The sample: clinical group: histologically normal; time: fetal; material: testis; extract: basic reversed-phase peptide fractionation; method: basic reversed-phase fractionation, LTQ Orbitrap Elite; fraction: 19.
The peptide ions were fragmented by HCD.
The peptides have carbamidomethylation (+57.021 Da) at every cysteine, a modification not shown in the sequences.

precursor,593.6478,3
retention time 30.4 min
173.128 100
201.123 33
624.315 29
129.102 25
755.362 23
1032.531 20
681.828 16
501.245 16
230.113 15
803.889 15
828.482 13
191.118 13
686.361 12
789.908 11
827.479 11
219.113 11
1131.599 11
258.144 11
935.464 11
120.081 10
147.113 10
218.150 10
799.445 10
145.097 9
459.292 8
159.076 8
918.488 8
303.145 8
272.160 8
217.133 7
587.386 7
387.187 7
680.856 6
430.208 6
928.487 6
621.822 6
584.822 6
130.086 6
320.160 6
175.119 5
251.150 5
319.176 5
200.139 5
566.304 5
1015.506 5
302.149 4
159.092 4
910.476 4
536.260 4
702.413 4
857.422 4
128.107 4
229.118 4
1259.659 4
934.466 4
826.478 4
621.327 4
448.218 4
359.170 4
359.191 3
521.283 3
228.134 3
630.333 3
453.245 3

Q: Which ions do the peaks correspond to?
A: 120.081 Imm-F | 129.102 y(1)-H2O | 130.086 y(1)-NH3 | 147.113 y(1) | 173.128 a(2) | 191.118 internal-AF-CO | 200.139 y(2)-H2O | 201.123 b(2) | 218.150 y(2) | 219.113 internal-AF | 228.134 internal-QV | 230.113 internal-TQ | 272.160 b(3) | 302.149 internal-AFT-H2O | 320.160 internal-AFT | 448.218 internal-AFTQ | 459.292 y(5) | 566.304 y(11)++ | 587.386 y(6) | 621.327 y(12)-H2O++ | 621.822 y(12)-NH3++ | 630.333 y(12)++ | 680.856 y(13)++ | 702.413 y(7) | 789.908 y(15)++ | 918.488 y(9) | 1015.506 y(10)-NH3 | 1032.531 y(10) | 1131.599 y(11) | 1259.659 y(12)

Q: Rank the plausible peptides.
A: TVAFTQVNSEDKGALAK (99%)

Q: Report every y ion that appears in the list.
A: y1, y2, y5, y6, y7, y9, y10, y11, y12, y13 and y15.

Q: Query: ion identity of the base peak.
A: The peak at m/z 173.128 is the ion a(2), which here means the first 2 residues (TV), charge 1+, minus CO.

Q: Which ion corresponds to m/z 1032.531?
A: Identity of m/z 1032.531: y(10) - the last 10 residues (NSEDKGALAK), charge 1+.